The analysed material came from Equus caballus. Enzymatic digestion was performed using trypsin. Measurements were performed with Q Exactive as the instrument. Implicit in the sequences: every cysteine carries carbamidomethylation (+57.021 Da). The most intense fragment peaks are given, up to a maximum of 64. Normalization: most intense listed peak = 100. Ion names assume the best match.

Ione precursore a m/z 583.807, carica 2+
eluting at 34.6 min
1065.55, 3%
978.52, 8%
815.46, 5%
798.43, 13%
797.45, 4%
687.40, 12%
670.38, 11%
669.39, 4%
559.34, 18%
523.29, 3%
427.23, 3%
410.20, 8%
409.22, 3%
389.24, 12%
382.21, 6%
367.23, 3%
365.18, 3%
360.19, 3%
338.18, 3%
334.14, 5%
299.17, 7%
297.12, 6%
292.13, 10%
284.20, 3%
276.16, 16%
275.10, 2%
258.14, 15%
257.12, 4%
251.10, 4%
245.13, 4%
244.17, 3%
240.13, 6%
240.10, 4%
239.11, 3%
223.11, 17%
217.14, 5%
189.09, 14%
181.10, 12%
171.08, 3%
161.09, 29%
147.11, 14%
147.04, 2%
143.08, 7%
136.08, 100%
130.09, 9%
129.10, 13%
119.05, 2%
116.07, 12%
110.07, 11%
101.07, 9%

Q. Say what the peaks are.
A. 101.07 -> immonium Q, 129.10 -> y1-H2O, 130.09 -> y1-NH3, 136.08 -> immonium Y, 147.11 -> y1, 161.09 -> a2, 171.08 -> b2-H2O, 189.09 -> b2, 223.11 -> SY-CO internal, 251.10 -> SY internal, 257.12 -> QQ internal, 258.14 -> y2-H2O, 276.16 -> y2, 284.20 -> GLI internal, 292.13 -> YQ internal, 299.17 -> QGL internal, 334.14 -> b3-H2O, 389.24 -> y3, 427.23 -> QQGL internal, 559.34 -> y5, 669.39 -> y6-H2O, 670.38 -> y6-NH3, 687.40 -> y6, 797.45 -> y7-H2O, 798.43 -> y7-NH3, 815.46 -> y7, 978.52 -> y8, 1065.55 -> y9

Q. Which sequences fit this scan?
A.
* TSYQQGLIEK	confident, 99%

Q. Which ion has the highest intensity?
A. The identity of the m/z 136.08 peak is immonium Y: the immonium ion of tyrosine.

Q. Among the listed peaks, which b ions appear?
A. b2.

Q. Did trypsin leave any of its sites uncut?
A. No, none.

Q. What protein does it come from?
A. Uncharacterized protein (A0A3Q2GVX6), residues 197 to 206.